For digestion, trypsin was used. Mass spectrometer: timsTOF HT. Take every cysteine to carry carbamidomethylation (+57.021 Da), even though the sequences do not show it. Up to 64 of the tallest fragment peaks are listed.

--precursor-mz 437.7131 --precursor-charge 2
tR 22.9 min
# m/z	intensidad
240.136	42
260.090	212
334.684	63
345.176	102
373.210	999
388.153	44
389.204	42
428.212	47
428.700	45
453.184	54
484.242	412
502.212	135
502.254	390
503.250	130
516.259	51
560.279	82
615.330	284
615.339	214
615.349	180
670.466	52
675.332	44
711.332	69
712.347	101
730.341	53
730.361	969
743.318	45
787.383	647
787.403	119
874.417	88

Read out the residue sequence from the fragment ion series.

The 2+ precursor at m/z 437.7131 corresponds to a neutral mass of 873.412 Da.

y ladder, starting at 19.018 for water plus a proton, read from the C-terminus:
y? 373.210: +354.192 = a gap (residues unknown)
y? 502.254: +129.044 = E
y? 615.339: +113.085 = L/I
y? 730.361: +115.022 = D
y? 787.383: +57.022 = G
What is left from the last y ion to MH+: 87.04 = S

Starting from a proton (1.007), the b series reads from the N-terminus:
b? 260.090: +259.083 = maybe C(+57.02) + V, or M + Q; order not shown
b? 502.212: +242.122 = maybe E + L/I, or K + N; order not shown
MH+ minus water minus the last b ion: 354.20 = a gap (residues unknown)

Combined: SGDLE<354.192>. These steps give only the mass of each gap. L stands for leucine or isoleucine, which have the same mass.

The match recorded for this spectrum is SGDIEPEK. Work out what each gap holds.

The gap of 354.192 is PEK, calculated 354.190.
Whole peptide: calculated 873.408 Da, measured 873.412.

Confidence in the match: 99%
Matched peaks: 260.090 b3, 373.210 y3, 428.700 prec-H2O 2+, 484.242 y4-H2O, 502.212 b5, 502.254 y4, 615.339 y5, 712.347 y6-H2O, 730.361 y6, 787.383 y7, 874.417 prec